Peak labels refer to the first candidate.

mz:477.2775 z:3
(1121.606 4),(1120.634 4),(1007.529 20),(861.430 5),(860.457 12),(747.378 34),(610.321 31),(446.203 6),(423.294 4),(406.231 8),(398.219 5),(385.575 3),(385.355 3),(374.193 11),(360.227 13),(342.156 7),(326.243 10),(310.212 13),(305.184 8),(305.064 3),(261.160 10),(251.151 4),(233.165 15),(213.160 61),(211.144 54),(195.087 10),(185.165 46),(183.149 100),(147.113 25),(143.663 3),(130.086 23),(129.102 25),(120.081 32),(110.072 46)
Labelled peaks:
* 147.113 = y1
* 305.184 = y3
* 406.231 = y4
* 610.321 = y6
* 747.378 = y7
* 374.193 = y7^2+
* 860.457 = y8
* 1007.529 = y9
* 211.144 = b2
* 310.212 = b3
* 423.294 = b4
* 129.102 = y1-H2O
* 130.086 = y1-NH3
* 183.149 = a2
* 185.165 = internal LV-CO
* 195.087 = internal HG
* 213.160 = internal LV
* 233.165 = internal IF-CO
* 251.151 = internal IH
* 261.160 = internal IF
* 326.243 = internal LVI
* 342.156 = internal HGF
* 360.227 = internal VIF
* 398.219 = internal FIH
* 110.072 = H immonium
* 120.081 = F immonium
Peptide call: PLVIFIHGFTSAK (99%)
Molecular formula: C70H108N16O16
Calculated mass: 1428.8129 Da
Matched intensity: 95%
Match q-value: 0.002
Protein match: Putative esterase YitV (yitV, P70948)
Residues: 28-40
Taxon: Bacillus subtilis
Residues whose order the peaks leave open: P1-L2, G8-F9, S11-A12

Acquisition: Taxonomy: Bacillus subtilis subsp. subtilis str. 168. Recorded for this sample: strain: 168. Proteolysis was carried out with trypsin. Measured on Q Exactive.